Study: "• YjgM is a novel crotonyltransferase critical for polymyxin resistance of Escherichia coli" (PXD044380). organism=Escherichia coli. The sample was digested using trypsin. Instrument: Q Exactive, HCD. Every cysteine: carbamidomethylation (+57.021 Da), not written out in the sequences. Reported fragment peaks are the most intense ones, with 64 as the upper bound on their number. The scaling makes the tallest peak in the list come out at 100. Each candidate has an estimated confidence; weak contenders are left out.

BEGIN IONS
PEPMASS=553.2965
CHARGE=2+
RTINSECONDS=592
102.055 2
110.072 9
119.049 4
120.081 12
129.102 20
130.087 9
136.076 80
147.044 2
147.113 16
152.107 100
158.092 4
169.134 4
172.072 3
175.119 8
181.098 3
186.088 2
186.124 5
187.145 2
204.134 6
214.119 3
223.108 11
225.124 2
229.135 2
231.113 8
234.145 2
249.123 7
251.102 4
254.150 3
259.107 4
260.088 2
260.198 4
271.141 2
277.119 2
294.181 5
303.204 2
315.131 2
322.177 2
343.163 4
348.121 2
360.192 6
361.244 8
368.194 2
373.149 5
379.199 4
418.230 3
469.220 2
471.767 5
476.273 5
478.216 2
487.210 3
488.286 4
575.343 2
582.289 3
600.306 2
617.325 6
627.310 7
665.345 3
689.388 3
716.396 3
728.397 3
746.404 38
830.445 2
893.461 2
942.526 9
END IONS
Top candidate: YK[Crotonyl]GNVDTLK (prob. 99%)
PTMs: crotonylation on K2
Molecular formula: C50H80N12O16
Explained intensity: 44%
Cleavages seen: 8 of 8
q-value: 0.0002
Source protein: Phosphoglycerol transferase I (mdoB, Q8XB59)
Organism: Escherichia coli
Order taken from the database: none
Ion assignments: 129.102 -> y_1-H2O | 130.087 -> y_1-NH3 | 136.076 -> immonium Y | 147.113 -> y_1 | 260.198 -> y_2 | 271.141 -> GNV internal | 343.163 -> b_2-NH3 | 360.192 -> b_2 | 361.244 -> y_3 | 368.194 -> K[Crotonyl]GN internal | 471.767 -> y_8++ | 476.273 -> y_4 | 575.343 -> y_5 | 689.388 -> y_6 | 728.397 -> y_7-H2O | 746.404 -> y_7 | 942.526 -> y_8